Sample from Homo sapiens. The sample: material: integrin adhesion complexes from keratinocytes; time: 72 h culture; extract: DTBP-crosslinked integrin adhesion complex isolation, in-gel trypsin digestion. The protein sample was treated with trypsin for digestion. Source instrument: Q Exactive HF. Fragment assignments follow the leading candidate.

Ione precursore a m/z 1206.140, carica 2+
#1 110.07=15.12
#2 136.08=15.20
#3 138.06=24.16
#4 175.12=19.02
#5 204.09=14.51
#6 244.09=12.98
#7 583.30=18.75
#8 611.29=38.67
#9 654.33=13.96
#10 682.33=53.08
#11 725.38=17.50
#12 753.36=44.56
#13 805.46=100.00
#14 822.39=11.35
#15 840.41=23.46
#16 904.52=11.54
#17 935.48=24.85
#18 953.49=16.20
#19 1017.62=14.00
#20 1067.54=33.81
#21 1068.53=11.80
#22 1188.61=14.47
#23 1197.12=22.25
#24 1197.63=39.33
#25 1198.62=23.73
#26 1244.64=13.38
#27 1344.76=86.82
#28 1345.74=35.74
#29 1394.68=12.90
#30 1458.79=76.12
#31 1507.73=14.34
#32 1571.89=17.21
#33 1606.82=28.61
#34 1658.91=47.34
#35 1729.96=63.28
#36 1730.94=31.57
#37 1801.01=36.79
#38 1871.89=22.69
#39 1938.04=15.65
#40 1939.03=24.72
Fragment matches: y1 at 175.12; y7 at 805.46; y8 at 904.52; y9 at 1017.62; y12 at 1344.76; y13 at 1458.79; y14 at 1571.89; y15 at 1658.91; y16 at 1729.96; y17 at 1801.01; y18 at 1938.04; b6 at 611.29; b7 at 682.33; b8 at 753.36; b9 at 840.41; b10 at 953.49; b11 at 1067.54; b14 at 1394.68; b15 at 1507.73; b16 at 1606.82; b9-H2O at 822.39; b10-H2O at 935.48; a6 at 583.30; a8 at 725.38; parent-H2O++ at 1197.12; parent-NH3++ at 1197.63; imm(H) at 110.07; imm(Y) at 136.08; y18 M+1 at 1939.03
Proposed peptide: PGFATHAASINPTELVPYGLSLR
Est. probability: 0.99
Mods: none
Bonds covered: 11 of 22
Organism: Homo sapiens